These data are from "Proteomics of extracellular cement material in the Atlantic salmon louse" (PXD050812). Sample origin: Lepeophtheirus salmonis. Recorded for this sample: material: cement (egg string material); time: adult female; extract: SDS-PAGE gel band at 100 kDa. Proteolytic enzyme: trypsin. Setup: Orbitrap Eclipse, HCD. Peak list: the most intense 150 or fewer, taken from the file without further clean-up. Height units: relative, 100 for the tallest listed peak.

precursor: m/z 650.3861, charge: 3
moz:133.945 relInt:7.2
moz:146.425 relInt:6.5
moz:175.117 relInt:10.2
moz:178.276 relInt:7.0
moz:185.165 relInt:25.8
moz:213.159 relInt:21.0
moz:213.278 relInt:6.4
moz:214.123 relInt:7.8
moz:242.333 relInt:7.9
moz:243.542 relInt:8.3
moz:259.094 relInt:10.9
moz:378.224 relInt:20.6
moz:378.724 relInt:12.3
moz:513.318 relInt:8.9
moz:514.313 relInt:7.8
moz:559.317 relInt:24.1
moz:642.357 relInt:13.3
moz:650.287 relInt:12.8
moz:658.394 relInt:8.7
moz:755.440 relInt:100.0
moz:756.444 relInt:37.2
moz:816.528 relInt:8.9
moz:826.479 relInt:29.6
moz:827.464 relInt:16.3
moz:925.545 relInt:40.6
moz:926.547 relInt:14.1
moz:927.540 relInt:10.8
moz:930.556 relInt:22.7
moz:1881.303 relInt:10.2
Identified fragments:
y(1) +R: 175.12
y(5): 559.32
y(6) +V: 658.39
y(7) +P: 755.44
y(7)++: 378.22
y(8) +A: 826.48
b(2) +VL: 213.16
b(10): 925.55
a(2): 185.17
y(7)++ iso1: 378.72
y(7) iso1: 756.44
b(10) iso1: 926.55
Best hit: VLAAAIDIASVVAPVGVIDR
Est. probability: 0.90
Not ruled out: none close
Monoisotopic mass: 1948.1357 Da; Precursor error: +0.4 ppm; Neutral mass: 1948.136 Da; Residues the ladder does not order: V1-L2, A3-S10, G16-D19